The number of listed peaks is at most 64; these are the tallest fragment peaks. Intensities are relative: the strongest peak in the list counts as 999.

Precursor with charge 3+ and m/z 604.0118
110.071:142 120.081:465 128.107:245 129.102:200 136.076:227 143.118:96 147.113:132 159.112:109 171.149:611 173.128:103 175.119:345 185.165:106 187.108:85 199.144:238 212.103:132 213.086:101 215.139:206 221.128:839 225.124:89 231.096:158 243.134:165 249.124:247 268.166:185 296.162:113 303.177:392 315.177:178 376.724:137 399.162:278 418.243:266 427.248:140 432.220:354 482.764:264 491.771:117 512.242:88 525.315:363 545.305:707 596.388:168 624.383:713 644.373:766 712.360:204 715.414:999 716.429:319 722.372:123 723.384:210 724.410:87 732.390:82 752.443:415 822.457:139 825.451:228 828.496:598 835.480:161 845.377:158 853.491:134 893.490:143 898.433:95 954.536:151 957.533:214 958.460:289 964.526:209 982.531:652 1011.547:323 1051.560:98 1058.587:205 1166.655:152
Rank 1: SARPLVQTELAVLEQR
Match confidence: very high, 99%
Calculated mass: 1809.0108 Da
Precursor error: +1.5 ppm
Intensity explained: 57%
Bond coverage: 12 of 15
Taxon: Homo sapiens
Observed mass: 1809.014 Da
Residues whose order the peaks leave open: S1-R3, P4-L5
Annotation:
175.119	y1
213.086	int(TE-H2O)
215.139	int(EL-CO)
225.124	int(EL-H2O)
231.096	int(TE)
243.134	int(EL)
303.177	y2
315.177	b3
376.724	b7++
418.243	b8-H2O++
427.248	b8++
432.220	y3
482.764	b9-H2O++
491.771	b9++
525.315	b5
545.305	y4
596.388	a6
624.383	b6
644.373	y5
715.414	y6
752.443	b7
828.496	y7
835.480	b8-H2O
853.491	b8
954.536	a9
957.533	y8
964.526	b9-H2O
982.531	b9
1058.587	y9
1166.655	b11

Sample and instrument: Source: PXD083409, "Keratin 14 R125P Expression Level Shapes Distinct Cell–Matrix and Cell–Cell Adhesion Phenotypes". Sample species: Homo sapiens. Experimental condition: material: integrin adhesion complexes from keratinocytes; time: 72 h culture; extract: DTBP-crosslinked integrin adhesion complex isolation, in-gel trypsin digestion. Peptides were produced with trypsin as the protease. Acquisition instrument: Q Exactive HF.